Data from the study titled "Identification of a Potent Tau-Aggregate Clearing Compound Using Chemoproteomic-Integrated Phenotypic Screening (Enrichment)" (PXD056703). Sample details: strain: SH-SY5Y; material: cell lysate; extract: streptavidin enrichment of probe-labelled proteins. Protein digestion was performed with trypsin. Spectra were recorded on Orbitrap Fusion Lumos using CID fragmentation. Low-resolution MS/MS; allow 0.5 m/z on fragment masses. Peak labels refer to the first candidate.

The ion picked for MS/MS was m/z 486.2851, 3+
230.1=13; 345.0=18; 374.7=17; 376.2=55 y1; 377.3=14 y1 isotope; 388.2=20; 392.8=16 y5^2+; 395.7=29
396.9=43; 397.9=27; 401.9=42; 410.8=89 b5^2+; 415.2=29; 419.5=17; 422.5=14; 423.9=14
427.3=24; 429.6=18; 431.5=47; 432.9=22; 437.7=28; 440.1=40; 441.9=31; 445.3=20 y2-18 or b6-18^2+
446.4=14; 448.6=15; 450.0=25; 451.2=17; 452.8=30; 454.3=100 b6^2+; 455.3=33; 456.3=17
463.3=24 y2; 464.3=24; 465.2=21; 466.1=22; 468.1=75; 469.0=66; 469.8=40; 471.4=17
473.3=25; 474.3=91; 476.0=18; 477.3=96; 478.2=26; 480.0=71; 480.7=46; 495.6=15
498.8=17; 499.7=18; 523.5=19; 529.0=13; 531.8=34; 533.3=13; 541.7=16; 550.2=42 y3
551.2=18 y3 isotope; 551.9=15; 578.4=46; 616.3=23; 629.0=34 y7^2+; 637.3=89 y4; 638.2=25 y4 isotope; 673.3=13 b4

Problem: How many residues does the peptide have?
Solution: 9 amino acid residues.

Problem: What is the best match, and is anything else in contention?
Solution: SLK[TMT6plex]DFSSSK[TMT6plex], 99%

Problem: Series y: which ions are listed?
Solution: y1, y2, y3, y4, y5 and y7.

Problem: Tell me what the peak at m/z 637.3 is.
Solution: For m/z 637.3, the assignment is y4: the last 4 residues (SSSK), charge 1+.